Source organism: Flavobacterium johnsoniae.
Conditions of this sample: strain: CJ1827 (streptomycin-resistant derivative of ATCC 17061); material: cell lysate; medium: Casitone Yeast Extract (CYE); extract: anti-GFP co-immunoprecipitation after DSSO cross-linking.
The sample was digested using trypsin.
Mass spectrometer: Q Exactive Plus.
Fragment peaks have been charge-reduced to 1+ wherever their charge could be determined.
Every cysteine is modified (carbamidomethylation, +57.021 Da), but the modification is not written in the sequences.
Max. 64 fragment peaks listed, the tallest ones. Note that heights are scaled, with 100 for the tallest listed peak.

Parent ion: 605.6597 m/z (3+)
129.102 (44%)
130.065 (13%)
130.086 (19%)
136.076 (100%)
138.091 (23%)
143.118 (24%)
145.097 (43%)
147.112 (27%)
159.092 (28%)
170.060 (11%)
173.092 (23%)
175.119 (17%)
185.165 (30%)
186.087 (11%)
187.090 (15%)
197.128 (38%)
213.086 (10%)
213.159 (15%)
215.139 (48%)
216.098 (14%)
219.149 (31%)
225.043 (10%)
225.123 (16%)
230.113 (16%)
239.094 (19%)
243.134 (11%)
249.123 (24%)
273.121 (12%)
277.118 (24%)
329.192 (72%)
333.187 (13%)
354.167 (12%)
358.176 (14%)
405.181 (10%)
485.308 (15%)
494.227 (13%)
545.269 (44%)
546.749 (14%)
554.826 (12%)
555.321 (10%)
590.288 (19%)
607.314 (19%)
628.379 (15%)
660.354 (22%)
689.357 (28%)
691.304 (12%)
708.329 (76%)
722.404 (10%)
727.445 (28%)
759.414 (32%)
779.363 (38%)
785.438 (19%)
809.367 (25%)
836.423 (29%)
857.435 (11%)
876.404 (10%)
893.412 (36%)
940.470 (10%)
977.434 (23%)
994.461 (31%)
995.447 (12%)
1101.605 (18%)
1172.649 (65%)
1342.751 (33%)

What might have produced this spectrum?
ELETGIAGM[Oxidation]LGNKPQIK (99%)

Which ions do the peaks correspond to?
y1-H2O	129.10
y1-NH3	130.09
y1	147.11
a2	215.14
b2-H2O	225.12
b2	243.13
b3-H2O	354.17
y4	485.31
y14++	722.40
y6	727.45
y10	1101.61
y11	1172.65
y13	1342.75

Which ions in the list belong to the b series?
b2.